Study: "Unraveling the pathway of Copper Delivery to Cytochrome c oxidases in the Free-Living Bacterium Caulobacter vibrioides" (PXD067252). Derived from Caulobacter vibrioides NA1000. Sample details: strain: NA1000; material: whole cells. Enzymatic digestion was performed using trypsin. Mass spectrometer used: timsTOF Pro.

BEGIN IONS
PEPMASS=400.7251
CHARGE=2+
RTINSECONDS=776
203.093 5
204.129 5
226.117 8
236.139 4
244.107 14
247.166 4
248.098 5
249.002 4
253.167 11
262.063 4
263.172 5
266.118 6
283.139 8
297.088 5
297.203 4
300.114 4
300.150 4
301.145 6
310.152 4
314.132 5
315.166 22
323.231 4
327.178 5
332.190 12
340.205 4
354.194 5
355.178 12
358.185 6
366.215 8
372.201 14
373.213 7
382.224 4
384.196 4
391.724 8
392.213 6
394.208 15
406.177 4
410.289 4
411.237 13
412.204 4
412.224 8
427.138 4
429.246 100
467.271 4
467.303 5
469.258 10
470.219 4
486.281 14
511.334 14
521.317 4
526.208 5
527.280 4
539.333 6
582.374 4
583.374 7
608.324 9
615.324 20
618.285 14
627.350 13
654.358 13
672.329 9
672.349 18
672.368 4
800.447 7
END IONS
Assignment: KGWPQGK (prob. 95%)
Modifications: none | Elemental formula: C37H57N11O9 | Bond coverage: 4 of 6 | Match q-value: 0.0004 | Protein match: Ornithine carbamoyltransferase (argF, Q9A653) | Residues: 33-39 | Organism: Caulobacter vibrioides | Precursor neutral mass: 799.436 Da | Order not shown by the fragments: Q5-K7
Marked peaks: {"226.117": "PQ internal", "244.107": "GW internal", "283.139": "PQG internal", "315.166": "y3-NH3", "332.190": "y3", "354.194": "b3-H2O", "355.178": "b3-NH3", "372.201": "b3", "391.724": "precursor-H2O++", "392.213": "precursor-NH3++", "411.237": "y4-H2O", "412.224": "y4-NH3", "429.246": "y4", "469.258": "b4", "615.324": "y5", "672.349": "y6"}